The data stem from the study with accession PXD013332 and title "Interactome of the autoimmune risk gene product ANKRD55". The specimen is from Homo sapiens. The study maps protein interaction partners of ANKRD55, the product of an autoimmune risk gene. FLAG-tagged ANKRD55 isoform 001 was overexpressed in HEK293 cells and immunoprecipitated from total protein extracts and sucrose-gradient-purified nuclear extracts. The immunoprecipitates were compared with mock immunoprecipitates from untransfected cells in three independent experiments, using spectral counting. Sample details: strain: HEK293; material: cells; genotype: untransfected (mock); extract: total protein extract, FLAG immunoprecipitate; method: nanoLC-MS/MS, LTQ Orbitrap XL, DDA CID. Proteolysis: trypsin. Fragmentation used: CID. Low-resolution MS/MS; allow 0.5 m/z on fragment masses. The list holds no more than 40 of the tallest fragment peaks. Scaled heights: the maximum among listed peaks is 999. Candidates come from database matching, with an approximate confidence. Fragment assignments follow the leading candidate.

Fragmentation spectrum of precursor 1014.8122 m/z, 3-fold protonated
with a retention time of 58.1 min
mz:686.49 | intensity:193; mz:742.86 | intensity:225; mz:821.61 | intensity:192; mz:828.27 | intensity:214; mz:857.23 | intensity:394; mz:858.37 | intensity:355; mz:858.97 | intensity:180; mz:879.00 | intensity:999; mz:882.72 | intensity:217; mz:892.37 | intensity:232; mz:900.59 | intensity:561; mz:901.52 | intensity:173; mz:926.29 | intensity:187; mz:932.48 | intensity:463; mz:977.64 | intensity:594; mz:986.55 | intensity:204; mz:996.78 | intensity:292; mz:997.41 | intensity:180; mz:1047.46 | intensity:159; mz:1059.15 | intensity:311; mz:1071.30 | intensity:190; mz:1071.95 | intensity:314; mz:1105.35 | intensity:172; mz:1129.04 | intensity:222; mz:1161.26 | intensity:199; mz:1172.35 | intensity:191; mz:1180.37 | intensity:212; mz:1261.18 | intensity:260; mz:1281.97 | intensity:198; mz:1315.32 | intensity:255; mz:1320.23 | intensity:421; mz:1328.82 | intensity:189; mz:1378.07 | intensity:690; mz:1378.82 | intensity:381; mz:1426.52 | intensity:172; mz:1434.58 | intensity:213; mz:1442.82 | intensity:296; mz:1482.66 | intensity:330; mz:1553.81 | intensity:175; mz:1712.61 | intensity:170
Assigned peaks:
m/z 1378.07: b27++
m/z 977.64: b19-H2O++
m/z 900.59: b17++
m/z 932.48: b9 or y18++
m/z 857.23: b16++
m/z 1071.95: y10
m/z 1442.82: b13
m/z 996.78: y19-H2O++
m/z 882.72: y17++
m/z 1180.37: b11
m/z 986.55: b19++
m/z 1161.26: y22-H2O++
m/z 686.49: b7-H2O
m/z 821.61: b15++
m/z 1328.82: b26++
Best match: GDSSEEVDLTM(+15.99)VYQAASN(+0.98)GDVNALTAVIR (moderate) / GDSSEEVDLTM(+15.99)VYQAASNGDVN(+0.98)ALTAVIR (very low) / GDSSEEVDLTM(+15.99)VYQ(+0.98)AASNGDVNALTAVIR (very low)
Same sequence; the site is what is uncertain.
Neutral mass: 3041.415 Da